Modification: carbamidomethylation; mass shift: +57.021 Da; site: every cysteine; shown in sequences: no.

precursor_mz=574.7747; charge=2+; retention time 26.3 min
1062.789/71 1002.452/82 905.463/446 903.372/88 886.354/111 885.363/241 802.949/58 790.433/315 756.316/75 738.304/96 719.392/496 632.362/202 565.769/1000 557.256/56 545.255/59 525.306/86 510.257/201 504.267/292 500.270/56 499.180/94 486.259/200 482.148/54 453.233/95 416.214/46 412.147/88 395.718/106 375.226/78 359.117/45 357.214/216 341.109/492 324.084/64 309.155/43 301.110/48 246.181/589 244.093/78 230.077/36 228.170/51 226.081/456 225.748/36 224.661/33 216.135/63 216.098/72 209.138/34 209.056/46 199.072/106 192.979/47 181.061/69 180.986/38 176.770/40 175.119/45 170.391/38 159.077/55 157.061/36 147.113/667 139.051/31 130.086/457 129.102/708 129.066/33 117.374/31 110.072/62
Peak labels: y1-18 129.10; y1-17 130.09; y1 147.11; int(AS) 159.08; a2 216.10; int(SK) 216.14; b2-18 226.08; y2-18 228.17; int(ND) 230.08; b2 244.09; y2 246.18; b3-18 341.11; y3-18 357.21; b3 359.12; y3 375.23; y7^2 395.72; b4-18 412.15; int(ASKE) 416.21; y8^2 453.23; y4-18 486.26; b5-18 499.18; y4 504.27; y9^2 510.26; prec-18^2 565.77; y5 632.36; y6 719.39; b7-18 756.32; y7 790.43; b8-18 885.36; b8-17 886.35; b8 903.37; y8 905.46; b9 1002.45
Candidate: ENDASKEEVK, probability 99%
Mods: none | Formula: C46H77N13O21 | Theoretical neutral mass: 1147.5357 Da | Mass error: -0.7 ppm | Intensity explained: 85% | Bonds covered: 9 of 9 | From protein: Kinesin-1 heavy chain (KIF5B, P33176) | Position in protein: 480-489 | Organism: Homo sapiens | Neutral mass: 1147.535 Da

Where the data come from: This sample is of Homo sapiens origin. Fragmentation | HCD.